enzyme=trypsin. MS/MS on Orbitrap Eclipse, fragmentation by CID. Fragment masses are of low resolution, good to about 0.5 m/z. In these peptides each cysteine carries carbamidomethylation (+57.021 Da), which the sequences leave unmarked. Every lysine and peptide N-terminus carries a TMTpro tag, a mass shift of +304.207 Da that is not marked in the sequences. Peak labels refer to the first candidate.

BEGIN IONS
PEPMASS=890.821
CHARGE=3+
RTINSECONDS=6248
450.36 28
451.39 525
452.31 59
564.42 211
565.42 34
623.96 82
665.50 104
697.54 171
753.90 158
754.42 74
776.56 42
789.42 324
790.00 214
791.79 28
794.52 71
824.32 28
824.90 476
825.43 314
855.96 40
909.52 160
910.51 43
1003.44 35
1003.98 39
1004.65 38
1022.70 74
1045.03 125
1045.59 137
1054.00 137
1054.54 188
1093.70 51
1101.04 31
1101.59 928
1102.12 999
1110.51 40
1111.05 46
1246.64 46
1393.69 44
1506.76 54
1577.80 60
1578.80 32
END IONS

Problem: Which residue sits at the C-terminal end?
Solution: Residue: lysine (K).

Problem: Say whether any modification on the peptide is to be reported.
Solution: The answer is no.

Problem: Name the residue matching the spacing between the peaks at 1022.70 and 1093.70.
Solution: Gap: 71.00 | Match: alanine (A) | Residue mass: 71.04

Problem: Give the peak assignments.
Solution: 451.39 (y1) | 452.31 (y1 M+1) | 564.42 (y2) | 565.42 (y2 M+1) | 623.96 (b9^2) | 665.50 (y3) | 697.54 (b10^2) | 753.90 (b11^2) | 776.56 (y4-H2O) | 789.42 (b12^2) | 794.52 (y4) | 824.90 (b13^2) | 909.52 (y5) | 910.51 (y5 M+1) | 1003.98 (b16^2) | 1004.65 (y6-H2O) | 1022.70 (y6) | 1045.03 (b17-H2O^2) | 1054.00 (b17^2) | 1093.70 (y7) | 1101.59 (b18-H2O^2) | 1111.05 (b18^2) | 1246.64 (b9) | 1393.69 (b10) | 1506.76 (b11) | 1577.80 (b12) | 1578.80 (b12 M+1)

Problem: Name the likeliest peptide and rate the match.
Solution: VNDIGNEEAFLAAIDETIK (99%)

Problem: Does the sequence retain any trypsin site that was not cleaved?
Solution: None present.

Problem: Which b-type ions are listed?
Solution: b9, b10, b11, b12, b13, b16, b17 and b18.

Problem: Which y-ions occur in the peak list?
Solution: y1, y2, y3, y4, y5, y6 and y7.